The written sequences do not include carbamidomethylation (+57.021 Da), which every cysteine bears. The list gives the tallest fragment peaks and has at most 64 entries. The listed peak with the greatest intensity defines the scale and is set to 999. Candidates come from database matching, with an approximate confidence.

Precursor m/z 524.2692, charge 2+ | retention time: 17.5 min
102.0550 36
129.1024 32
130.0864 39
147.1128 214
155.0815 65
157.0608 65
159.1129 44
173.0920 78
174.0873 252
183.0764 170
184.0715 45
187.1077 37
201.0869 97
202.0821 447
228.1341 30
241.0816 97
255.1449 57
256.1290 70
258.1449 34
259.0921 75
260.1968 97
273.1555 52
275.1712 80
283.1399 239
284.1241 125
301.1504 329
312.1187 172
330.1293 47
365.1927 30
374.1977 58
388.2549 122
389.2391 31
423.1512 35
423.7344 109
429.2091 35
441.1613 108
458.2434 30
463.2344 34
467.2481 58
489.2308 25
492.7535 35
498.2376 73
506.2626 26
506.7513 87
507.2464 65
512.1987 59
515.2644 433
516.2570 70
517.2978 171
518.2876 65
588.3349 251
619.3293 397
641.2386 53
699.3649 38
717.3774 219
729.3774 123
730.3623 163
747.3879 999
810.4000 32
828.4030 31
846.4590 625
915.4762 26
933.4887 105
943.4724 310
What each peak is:
147.1128	y1
260.1968	y2
389.2391	y3
619.3293	y5
747.3879	y6
374.1977	y6 2+
846.4590	y7
423.7344	y7 2+
933.4887	y8
467.2481	y8 2+
202.0821	b2
301.1504	b3
429.2091	b4
129.1024	y1-H2O
130.0864	y1-NH3
729.3774	y6-H2O
730.3623	y6-NH3
365.1927	y6-H2O 2+
915.4762	y8-H2O
458.2434	y8-H2O 2+
184.0715	b2-H2O
283.1399	b3-H2O
284.1241	b3-NH3
174.0873	a2
273.1555	a3
515.2644	parent-H2O 2+
159.1129	internal SV-CO
187.1077	internal SV
228.1341	internal VQ
241.0816	internal EE-H2O
259.0921	internal EE
102.0550	immonium E
Assignment: NSVQTEEIK
Conf.: secure
Other contenders: none
Chemical formula: C43H74N12O18
Matched intensity: 66%
Residues whose order the peaks leave open: T5-E6

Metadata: Recorded for this sample: run type: standard. Fragmentation was carried out by HCD. Material: synthetic peptides.